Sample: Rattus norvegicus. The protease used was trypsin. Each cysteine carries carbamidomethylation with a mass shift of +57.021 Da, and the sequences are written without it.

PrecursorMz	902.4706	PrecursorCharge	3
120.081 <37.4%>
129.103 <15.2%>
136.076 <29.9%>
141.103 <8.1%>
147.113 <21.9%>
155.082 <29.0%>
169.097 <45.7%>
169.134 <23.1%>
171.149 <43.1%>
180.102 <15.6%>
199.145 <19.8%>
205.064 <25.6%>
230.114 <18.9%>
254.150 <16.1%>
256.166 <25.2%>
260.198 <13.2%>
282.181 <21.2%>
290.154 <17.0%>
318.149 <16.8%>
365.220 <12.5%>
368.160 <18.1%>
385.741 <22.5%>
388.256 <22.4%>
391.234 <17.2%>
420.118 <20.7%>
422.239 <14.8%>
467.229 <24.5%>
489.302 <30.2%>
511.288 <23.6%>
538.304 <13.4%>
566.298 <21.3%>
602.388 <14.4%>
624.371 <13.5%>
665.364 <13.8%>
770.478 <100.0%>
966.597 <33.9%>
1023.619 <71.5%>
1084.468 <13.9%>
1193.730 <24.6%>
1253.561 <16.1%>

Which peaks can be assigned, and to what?
147.113 → y1 +K
260.198 → y2 +L
388.256 → y4 +GA
489.302 → y5 +T
602.388 → y6 +I
770.478 → y8 +PA
385.741 → y8^2+
966.597 → y10 +PV
1023.619 → y11 +G
1193.730 → y13 +GI
199.145 → b2 +VV
256.166 → b3 +G
566.298 → b5 +YF
665.364 → b6 +V
1084.468 → b10
129.103 → y1-H2O
171.149 → a2
538.304 → a5
141.103 → internal-PA-CO
155.082 → internal-GP
169.097 → internal-PA
205.064 → internal-M[Oxidation]G
230.114 → internal-TGA
254.150 → internal-GPV
282.181 → internal-PAI
318.149 → internal-IM[Oxidation]G
365.220 → internal-PVPA
368.160 → internal-GYF
420.118 → internal-SGCD
467.229 → internal-VGYF
511.288 → internal-PAITGA
120.081 → imm F
136.076 → imm Y

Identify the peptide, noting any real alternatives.
VVGYFVSGCDPAIM[Oxidation]GIGPVPAITGALK
Estimated confidence: very strong
Alternatives: -

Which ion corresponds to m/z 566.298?
The peak at m/z 566.298 belongs to b5, i.e. the first 5 residues (VVGYF), charge 1+.